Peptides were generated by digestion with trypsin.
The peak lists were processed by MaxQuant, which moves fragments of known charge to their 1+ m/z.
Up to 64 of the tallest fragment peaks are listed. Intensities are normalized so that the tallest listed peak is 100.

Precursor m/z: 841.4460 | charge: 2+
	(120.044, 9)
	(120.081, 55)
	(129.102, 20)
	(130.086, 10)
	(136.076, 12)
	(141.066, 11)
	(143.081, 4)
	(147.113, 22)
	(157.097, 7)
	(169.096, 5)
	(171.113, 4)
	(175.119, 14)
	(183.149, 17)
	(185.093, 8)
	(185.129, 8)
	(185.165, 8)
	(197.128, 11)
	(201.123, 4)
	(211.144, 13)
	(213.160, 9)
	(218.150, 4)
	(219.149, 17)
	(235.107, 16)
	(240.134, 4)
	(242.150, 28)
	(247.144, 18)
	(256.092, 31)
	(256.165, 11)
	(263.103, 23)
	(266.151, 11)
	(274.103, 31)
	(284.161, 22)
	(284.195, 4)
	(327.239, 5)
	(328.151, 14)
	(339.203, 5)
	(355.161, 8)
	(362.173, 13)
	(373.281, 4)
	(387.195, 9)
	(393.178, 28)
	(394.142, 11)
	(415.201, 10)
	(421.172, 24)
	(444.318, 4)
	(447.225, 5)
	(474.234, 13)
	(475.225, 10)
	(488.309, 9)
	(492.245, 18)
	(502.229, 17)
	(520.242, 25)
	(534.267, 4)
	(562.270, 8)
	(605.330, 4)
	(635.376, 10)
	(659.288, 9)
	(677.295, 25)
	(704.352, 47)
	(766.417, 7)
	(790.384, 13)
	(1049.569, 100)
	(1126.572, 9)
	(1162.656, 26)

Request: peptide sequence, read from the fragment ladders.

The neutral mass of the precursor (m/z 841.4460, 2+) is 1680.877 Da.

Here is the y series, read from the C-terminus and starting from water plus a proton (19.018):
y1 147.113: +128.095 = K
y3 373.281: +226.168 = perhaps L/I + L/I
y4 488.309: +115.028 = D
y5 635.376: +147.067 = F
y6 766.417: +131.041 = M
y ion 1049.569: +283.152 = tentatively P + W, order unknown
y ion 1162.656: +113.087 = L/I
MH+ - last y ion: 519.23 = residues not identified by this step

The b series is read from the N-terminus and starts from a proton (1.007):
b ion 274.103: +273.096 = tentatively C(+57.02) + L/I, or S + W, order unknown
b ion 421.172: +147.069 = F
b ion 520.242: +99.070 = V

Sequence with mass gaps: <273.096>FVL<283.152>MFD<226.168>K. I and L are not distinguished.

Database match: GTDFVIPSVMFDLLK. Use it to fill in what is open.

Gap 273.096 -> GTD (273.096)
Gap 283.152 -> PSV (283.153)
Gap 226.168 -> LL (226.168)
Calculated mass 1680.880 Da; observed 1680.877 Da.

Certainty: 99%
Explained peaks:
| m/z | ion |
|---|---|
| 120.08 | immonium F |
| 129.10 | y1-H2O |
| 130.09 | y1-NH3 |
| 141.07 | b2-H2O |
| 147.11 | y1 |
| 256.09 | b3-H2O |
| 266.15 | int PSV-H2O |
| 274.10 | b3 |
| 284.16 | int PSV |
| 362.17 | int DFV |
| 373.28 | y3 |
| 393.18 | a4 |
| 394.14 | int MFD |
| 415.20 | int PSVM |
| 421.17 | b4 |
| 488.31 | y4 |
| 492.25 | a5 |
| 502.23 | b5-H2O |
| 520.24 | b5 |
| 562.27 | int PSVMF |
| 635.38 | y5 |
| 677.30 | int PSVMFD |
| 766.42 | y6 |
| 1049.57 | y9 |
| 1162.66 | y10 |